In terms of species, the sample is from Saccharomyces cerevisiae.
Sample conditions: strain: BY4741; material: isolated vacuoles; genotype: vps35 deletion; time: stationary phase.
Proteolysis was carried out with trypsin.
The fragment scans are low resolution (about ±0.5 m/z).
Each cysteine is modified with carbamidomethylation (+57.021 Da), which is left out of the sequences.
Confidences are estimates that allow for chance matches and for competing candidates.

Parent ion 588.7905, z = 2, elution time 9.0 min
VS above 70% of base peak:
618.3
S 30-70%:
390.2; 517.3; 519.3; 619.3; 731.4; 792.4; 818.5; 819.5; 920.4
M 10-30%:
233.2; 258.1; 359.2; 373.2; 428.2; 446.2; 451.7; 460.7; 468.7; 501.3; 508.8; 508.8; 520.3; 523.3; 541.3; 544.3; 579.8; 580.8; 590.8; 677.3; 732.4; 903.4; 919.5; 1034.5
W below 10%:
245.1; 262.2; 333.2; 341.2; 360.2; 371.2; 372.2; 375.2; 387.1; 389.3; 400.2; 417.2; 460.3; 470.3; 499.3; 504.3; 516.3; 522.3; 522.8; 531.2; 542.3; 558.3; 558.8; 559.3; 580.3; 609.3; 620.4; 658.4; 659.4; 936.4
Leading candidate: AADTSIVEQDK
Est. probability: 99%
Modified residues: none
Chemical formula: C48H81N13O21
From protein: Nucleoporin NUP192 (NUP192, P47054)
Observed mass: 1175.566 Da
Termini: one end was not made by the enzyme
Residues whose order the peaks leave open: D10-K11
Fragment matches: 262.2 (y2 +DK); 390.2 (y3 +Q); 519.3 (y4 +E); 618.3 (y5 +V); 731.4 (y6 +I); 818.5 (y7 +S); 919.5 (y8 +T); 460.7 (y8^2+); 1034.5 (y9 +D); 258.1 (b3 +AAD); 359.2 (b4 +T); 446.2 (b5 +S); 559.3 (b6 +I); 658.4 (b7 +V); 245.1 (y2-NH3); 373.2 (y3-NH3); 501.3 (y4-H2O); 341.2 (b4-H2O); 428.2 (b5-H2O); 541.3 (b6-H2O); 579.8 (prec-H2O^2+); 520.3 (y4 isotope); 619.3 (y5 isotope); 732.4 (y6 isotope); 819.5 (y7 isotope)